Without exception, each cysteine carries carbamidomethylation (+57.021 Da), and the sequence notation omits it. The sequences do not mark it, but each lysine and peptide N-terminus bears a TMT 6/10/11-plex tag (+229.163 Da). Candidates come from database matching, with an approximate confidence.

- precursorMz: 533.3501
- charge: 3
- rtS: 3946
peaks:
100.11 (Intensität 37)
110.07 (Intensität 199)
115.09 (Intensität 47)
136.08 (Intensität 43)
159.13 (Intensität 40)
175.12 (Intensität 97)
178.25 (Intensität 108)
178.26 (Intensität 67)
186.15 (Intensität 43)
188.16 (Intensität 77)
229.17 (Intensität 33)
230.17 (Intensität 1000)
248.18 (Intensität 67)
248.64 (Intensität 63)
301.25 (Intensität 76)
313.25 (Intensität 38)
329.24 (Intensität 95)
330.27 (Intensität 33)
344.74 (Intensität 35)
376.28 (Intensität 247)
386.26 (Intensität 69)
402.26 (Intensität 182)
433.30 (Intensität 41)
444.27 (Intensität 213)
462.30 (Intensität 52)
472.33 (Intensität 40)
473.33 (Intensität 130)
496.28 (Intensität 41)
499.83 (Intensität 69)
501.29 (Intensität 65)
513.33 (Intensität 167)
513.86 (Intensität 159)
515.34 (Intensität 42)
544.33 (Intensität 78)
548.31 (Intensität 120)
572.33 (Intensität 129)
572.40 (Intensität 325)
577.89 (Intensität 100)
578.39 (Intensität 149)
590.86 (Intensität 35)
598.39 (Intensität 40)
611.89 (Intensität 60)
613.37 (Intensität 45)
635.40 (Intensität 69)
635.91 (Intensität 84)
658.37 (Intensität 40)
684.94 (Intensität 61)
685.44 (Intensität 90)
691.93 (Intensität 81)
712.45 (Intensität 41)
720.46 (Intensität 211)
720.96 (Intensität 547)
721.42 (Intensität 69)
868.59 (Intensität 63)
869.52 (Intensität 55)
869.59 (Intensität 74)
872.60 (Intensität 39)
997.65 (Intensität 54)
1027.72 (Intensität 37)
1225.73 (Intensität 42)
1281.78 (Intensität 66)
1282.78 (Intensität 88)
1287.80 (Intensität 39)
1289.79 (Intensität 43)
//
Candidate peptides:
- VDGAPKPVK (98%)
Modifications: only the fixed ones; Intensity explained: 40%; Bonds covered: 6 of 8; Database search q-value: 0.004; Protein: Large ribosomal subunit protein bL12 (rplL, B8G1V3); Location: 91-99; Taxon: Desulfitobacterium hafniense; Precursor neutral mass: 1597.028 Da; Peptide ends: one end was not made by the enzyme; Order not shown by the fragments: P5-K6, P7-V8
Matched peaks: 230.17 whole tag, 301.25 a1, 329.24 b1, 376.28 y1, 444.27 b2, 501.29 b3, 513.86 y5(2+), 544.33 a4, 572.33 b4, 572.40 y3, 577.89 y7(2+), 611.89 b8(2+), 635.40 y8(2+), 635.91 y8(2+)+i

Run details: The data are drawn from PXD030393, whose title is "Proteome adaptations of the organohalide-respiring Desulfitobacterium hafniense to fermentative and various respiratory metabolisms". Sample species: Desulfitobacterium hafniense DCB-2. Sample conditions: strain: DCB-2; material: cells; extract: OFF-Gel peptide fraction; fraction: 11. The proteins had been digested by trypsin. Which instrument and fragmentation? Orbitrap Fusion Lumos and HCD.